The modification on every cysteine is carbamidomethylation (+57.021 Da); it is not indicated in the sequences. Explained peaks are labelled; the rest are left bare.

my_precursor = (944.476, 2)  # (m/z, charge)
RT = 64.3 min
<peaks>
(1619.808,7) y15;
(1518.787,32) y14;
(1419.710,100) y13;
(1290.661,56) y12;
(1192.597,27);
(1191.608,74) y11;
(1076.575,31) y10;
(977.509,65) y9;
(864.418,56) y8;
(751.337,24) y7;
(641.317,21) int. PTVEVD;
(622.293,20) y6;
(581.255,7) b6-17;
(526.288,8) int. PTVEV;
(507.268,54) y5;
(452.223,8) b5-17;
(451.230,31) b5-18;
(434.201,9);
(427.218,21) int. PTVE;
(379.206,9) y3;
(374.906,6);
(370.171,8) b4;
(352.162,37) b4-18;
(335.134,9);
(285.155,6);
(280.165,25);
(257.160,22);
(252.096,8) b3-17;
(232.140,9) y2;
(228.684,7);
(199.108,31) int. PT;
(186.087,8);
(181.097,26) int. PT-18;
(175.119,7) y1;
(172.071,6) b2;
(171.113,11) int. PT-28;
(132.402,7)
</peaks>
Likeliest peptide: GNPTVEVDVILEDGAFGR [0.99]
Modified residues: none
Chemical formula: C82H130N22O29
Calculated mass: 1886.9374 Da
Intensity explained: 86%
Protein: Enolase (eno, B8GW68)
Protein positions: 17-34
Protein's organism: Caulobacter vibrioides
Residues whose order the peaks leave open: G1-N2, G14-A15

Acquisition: The sample was prepared from Caulobacter vibrioides. Sample details: strain: NA1000 derivative; material: cells; extract: anti-FLAG co-immunoprecipitation after formaldehyde crosslinking. Digestion of the proteins employed trypsin. Fragment spectra were generated by HCD and measured on Q Exactive Plus.